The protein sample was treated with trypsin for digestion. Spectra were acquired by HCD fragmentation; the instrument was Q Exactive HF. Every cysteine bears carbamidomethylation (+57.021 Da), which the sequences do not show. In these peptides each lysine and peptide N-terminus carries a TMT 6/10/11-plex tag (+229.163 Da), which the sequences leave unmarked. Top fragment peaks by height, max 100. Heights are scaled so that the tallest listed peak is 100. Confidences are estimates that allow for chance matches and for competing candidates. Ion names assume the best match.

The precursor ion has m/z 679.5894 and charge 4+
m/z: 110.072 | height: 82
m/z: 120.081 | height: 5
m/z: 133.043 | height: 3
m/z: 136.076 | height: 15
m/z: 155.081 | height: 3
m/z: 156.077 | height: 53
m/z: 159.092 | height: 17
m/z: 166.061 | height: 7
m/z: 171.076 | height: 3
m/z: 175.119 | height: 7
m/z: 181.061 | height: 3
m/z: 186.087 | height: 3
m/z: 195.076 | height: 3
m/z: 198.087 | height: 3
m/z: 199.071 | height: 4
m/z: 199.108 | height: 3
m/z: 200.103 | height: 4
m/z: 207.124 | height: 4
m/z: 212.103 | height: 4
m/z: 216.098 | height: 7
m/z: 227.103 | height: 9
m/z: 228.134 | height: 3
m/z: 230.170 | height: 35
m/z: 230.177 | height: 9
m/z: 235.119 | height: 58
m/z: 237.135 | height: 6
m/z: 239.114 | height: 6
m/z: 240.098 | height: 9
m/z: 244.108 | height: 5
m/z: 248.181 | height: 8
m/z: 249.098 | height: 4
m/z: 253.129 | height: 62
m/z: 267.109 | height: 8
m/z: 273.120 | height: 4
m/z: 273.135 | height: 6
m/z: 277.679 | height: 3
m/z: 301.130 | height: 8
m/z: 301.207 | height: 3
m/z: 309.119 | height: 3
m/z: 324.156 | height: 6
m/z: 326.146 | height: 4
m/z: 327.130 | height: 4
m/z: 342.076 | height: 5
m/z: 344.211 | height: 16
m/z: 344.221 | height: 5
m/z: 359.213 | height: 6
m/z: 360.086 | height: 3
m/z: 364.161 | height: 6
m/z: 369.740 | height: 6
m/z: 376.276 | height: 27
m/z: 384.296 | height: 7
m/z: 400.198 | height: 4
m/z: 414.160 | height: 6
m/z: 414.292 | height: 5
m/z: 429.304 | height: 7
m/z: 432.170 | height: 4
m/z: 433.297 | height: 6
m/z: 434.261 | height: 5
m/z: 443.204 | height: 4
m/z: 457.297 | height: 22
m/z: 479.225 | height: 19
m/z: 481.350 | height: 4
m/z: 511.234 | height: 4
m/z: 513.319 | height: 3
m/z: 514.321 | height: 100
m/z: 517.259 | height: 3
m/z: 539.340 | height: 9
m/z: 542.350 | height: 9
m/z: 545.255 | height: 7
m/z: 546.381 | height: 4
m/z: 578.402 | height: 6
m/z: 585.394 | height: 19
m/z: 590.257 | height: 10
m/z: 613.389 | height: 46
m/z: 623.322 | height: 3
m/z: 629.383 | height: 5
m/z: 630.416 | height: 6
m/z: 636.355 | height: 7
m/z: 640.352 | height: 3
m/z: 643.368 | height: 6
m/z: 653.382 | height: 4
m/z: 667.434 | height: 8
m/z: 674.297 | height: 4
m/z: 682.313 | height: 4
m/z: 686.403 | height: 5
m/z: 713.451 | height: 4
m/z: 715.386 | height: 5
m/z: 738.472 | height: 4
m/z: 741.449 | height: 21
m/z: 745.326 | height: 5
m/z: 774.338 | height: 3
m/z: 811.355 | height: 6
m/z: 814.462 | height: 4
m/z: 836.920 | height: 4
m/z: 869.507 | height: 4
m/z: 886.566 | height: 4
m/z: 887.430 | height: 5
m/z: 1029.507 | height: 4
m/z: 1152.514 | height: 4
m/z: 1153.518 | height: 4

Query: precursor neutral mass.
Take the m/z, subtract 1.00728, multiply what remains by 4, and you get 2714.328 Da.

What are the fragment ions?
m/z 156.077: y1
m/z 253.129: y2
m/z 479.225: y4
m/z 745.326: y6
m/z 1152.514: y9
m/z 344.211: b1
m/z 457.297: b2
m/z 514.321: b3
m/z 613.389: b4
m/z 741.449: b5
m/z 869.507: b6
m/z 235.119: y2-H2O
m/z 364.161: y3-H2O
m/z 590.257: y5-H2O
m/z 429.304: a2
m/z 585.394: a4
m/z 713.451: a5
m/z 186.087: internal QG
m/z 198.087: internal QS-H2O
m/z 199.108: internal EP-CO
m/z 216.098: internal QS
m/z 227.103: internal EP
m/z 228.134: internal VQ
m/z 237.135: internal VH
m/z 239.114: internal HE-CO
m/z 244.108: internal GW
m/z 249.098: internal HE-H2O
m/z 267.109: internal HE
m/z 273.120: internal SQG
m/z 273.135: internal HY-CO
m/z 301.130: internal HY
m/z 324.156: internal PEP
m/z 400.198: internal VHY
m/z 432.170: internal HYM
m/z 511.234: internal MIHE
m/z 545.255: internal HYMI
m/z 110.072: immonium H
m/z 136.076: immonium Y
m/z 159.092: immonium W
m/z 230.170: tag ion
m/z 1153.518: y9 iso1

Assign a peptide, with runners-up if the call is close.
NLGVQQSQGWVHYMIHEPEPH
Posterior probability: 0.99

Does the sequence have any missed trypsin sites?
No missed cleavages.

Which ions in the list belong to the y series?
y1, y2, y4, y6 and y9.

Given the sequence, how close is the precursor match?
Calculated m/z: 679.5879; error: +2.2 ppm.

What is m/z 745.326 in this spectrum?
m/z 745.326 is labelled y6, which refers to the last 6 residues (HEPEPH), charge 1+.